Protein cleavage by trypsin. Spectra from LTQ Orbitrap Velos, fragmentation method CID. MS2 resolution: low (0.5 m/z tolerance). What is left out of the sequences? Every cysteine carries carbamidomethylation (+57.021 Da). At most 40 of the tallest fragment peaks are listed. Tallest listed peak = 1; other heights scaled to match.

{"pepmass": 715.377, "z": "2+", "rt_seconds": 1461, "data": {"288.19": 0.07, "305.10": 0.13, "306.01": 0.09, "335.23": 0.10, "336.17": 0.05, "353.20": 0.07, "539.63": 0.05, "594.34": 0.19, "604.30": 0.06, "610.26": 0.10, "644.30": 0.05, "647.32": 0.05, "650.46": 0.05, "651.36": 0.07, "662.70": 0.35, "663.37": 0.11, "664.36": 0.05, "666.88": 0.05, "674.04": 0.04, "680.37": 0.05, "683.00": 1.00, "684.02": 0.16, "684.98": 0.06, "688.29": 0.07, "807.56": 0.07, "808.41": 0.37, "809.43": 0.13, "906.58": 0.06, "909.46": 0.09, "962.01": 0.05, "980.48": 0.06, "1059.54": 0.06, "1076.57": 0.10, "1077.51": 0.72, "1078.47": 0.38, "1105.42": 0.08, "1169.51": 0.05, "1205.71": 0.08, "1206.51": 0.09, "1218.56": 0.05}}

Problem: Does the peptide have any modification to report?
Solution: Yes. Present: a heavy SILAC label on R13.

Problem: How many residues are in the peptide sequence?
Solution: 13 residues long.

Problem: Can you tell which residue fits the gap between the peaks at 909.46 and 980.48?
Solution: Difference 71.02, in line with alanine (A) (residue mass 71.04).

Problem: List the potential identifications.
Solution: HSQPATPTPLQSR[Label:13C(6)15N(4)] (prob. 0.99)

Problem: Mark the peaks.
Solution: [(335.23, "b3-H2O"), (353.20, "b3"), (594.34, "y11-H2O^2 or a6"), (604.30, "b6-H2O"), (610.26, "y5"), (808.41, "y7"), (809.43, "y7 M+1"), (909.46, "y8"), (980.48, "y9"), (1059.54, "y10-H2O"), (1077.51, "y10"), (1078.47, "y10 M+1"), (1205.71, "y11")]

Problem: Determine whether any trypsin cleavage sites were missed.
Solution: Missed sites: 0.

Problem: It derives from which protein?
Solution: PDZ and LIM domain protein 7 (PDLIM7, Q9NR12), residues 246 to 258.

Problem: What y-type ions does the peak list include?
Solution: y5, y7, y8, y9, y10 and y11.

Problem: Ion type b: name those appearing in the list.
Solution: b3.